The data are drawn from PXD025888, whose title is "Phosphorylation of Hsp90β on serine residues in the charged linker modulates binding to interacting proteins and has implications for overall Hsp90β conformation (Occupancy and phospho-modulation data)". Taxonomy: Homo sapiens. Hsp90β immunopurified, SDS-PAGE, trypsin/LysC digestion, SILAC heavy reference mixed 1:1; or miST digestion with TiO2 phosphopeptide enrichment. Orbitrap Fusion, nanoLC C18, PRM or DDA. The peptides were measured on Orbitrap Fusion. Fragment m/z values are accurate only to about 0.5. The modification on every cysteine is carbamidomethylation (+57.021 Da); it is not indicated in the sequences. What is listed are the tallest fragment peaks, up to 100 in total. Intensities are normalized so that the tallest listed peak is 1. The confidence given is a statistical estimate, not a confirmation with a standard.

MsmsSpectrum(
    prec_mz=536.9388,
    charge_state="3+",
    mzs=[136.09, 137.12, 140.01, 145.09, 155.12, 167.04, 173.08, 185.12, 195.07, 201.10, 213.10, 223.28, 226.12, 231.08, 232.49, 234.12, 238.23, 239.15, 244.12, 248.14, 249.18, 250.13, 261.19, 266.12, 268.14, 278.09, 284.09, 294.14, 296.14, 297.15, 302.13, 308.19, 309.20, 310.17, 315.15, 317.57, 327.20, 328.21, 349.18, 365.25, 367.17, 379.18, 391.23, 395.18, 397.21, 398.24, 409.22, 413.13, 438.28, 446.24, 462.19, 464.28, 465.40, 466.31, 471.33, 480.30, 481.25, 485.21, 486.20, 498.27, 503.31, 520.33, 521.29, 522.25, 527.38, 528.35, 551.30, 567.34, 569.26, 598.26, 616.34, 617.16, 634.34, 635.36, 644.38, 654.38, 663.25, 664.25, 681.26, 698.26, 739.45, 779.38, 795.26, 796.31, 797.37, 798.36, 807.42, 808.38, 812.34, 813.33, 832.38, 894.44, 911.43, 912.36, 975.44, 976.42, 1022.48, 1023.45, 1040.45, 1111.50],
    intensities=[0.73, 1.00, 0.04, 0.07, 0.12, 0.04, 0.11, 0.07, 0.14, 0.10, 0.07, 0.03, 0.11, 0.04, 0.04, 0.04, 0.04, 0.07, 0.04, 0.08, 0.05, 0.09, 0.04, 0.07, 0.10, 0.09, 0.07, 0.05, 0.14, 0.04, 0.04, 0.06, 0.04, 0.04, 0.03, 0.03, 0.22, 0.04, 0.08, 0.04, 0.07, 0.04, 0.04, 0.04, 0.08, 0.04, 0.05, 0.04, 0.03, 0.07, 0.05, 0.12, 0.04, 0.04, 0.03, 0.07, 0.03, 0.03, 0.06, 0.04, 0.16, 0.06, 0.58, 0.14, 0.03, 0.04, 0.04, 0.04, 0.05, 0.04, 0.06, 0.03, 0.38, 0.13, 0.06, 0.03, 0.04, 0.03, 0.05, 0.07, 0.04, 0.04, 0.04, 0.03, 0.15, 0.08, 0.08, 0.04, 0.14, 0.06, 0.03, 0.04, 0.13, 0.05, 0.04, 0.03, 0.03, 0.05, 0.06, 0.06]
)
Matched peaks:
y(1): 155.12
y(2): 226.12
y(3): 327.20
y(4): 464.28
y(5): 521.29
y(6): 634.34
y(7): 797.37
y(8): 911.43
y(9): 1040.45
y(10): 1111.50
y(13)²⁺: 739.45
b(2): 268.14
b(3): 397.21
b(4): 498.27
b(5): 569.26
b(6): 698.26
b(7): 812.34
b(8): 975.44
y(1)-H2O: 137.12
y(4)-H2O: 446.24
y(5)-H2O: 503.31
y(6)-H2O: 616.34
b(3)-H2O: 379.18
b(5)-H2O: 551.30
b(6)-NH3: 681.26
b(2)-H2O or b(4)²⁺: 250.13
Y immonium: 136.09
y(4) iso1: 465.40
y(5) iso1: 522.25
y(6)-H2O iso1: 617.16
y(6) iso1: 635.36
y(7) iso1: 798.36
b(7) iso1: 813.33
y(8) iso1: 912.36
b(8) iso1: 976.42
Peptide candidates: {"MK[Label:13C(6)15N(2)]ETAENYLGHTAK[Label:13C(6)15N(2)]": 0.99}
Intensity explained: 61% | Cleavages seen: 13 of 13 | Protein match: Stress-70 protein, mitochondrial (HSPA9, P38646) | Protein positions: 174-187 | Species: Homo sapiens | Order not fixed by the main ion series: none